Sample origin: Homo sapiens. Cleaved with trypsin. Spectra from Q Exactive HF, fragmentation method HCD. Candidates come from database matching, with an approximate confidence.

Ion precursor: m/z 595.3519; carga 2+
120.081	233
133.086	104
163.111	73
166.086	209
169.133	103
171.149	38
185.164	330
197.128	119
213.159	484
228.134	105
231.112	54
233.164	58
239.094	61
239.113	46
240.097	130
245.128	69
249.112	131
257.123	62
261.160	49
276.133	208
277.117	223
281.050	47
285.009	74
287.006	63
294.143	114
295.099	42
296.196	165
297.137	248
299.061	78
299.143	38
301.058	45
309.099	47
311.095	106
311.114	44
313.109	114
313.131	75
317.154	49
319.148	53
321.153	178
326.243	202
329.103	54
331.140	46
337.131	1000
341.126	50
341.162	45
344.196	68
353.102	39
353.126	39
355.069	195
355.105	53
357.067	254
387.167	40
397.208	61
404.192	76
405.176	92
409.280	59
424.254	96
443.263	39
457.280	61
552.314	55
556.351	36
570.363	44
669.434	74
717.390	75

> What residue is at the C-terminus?
F (phenylalanine).

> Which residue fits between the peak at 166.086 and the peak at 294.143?
Difference 128.057, in line with glutamine (Q) (residue mass 128.059).

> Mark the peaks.
166.09: y1, 294.14: y2, 717.39: y6, 213.16: b2, 326.24: b3, 570.36: b5, 669.43: b6, 276.13: y2-H2O, 277.12: y2-NH3, 404.19: y3-H2O, 405.18: y3-NH3, 185.16: a2, 296.20: int PVV, 344.20: int FPV, 424.25: int PVVQ, 443.26: int FPVV, 457.28: int IFPV, 552.31: int PVVQQ, 120.08: immonium F

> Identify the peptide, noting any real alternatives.
- VLIFPVVQQF	firm

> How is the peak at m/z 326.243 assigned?
m/z 326.243 represents b3, namely the first 3 residues (VLI), charge 1+.

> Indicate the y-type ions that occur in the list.
y1, y2 and y6.

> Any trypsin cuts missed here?
There are none.

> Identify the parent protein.
Importin-9 (IPO9, Q96P70), residues 235 to 244.